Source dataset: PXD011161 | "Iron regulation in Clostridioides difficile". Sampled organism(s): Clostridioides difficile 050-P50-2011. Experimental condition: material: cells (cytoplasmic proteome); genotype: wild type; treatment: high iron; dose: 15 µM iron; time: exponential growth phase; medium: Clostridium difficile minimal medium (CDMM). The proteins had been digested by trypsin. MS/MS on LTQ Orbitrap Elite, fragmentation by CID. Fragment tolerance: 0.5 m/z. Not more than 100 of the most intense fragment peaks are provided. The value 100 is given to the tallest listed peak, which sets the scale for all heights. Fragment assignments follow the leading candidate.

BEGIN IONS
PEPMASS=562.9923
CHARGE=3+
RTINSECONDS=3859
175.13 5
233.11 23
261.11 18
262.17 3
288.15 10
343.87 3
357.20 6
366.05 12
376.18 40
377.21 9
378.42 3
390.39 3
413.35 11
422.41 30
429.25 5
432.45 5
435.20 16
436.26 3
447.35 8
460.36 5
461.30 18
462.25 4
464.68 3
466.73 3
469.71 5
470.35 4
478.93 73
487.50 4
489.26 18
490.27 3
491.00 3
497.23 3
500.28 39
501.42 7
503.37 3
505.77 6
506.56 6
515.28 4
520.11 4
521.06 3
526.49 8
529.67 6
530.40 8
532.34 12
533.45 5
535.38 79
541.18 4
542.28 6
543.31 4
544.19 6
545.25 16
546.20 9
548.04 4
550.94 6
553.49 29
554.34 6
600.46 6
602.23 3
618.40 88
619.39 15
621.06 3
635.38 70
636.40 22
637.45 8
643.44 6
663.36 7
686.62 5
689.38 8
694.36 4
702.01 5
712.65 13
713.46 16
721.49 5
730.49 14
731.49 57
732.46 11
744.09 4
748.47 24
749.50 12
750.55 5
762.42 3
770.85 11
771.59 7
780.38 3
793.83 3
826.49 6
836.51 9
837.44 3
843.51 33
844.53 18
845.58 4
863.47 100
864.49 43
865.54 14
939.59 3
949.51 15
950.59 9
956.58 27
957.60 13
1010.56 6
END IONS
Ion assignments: 460.36 y4 | 618.40 y6 +GT | 731.49 y7 +I | 744.09 y14(2+) | 503.37 b5 | 730.49 b7 +VQ | 843.51 b8 +I | 422.41 b8(2+) | 956.58 b9 +I | 478.93 b9(2+) | 535.38 b10(2+) +I | 721.49 b14(2+) | 770.85 b15(2+) +V | 413.35 b8-H2O(2+) | 712.65 b14-H2O(2+) | 713.46 y7-H2O or b7-NH3 | 619.39 y6 isotope | 732.46 y7 isotope
ID: LSNTSVQIIIGTDVVK, probability 99%
Molecular formula: C74H131N19O25
Mass error: -0.8 ppm
Intensity explained: 36%
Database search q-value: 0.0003
Measured neutral mass: 1685.955 Da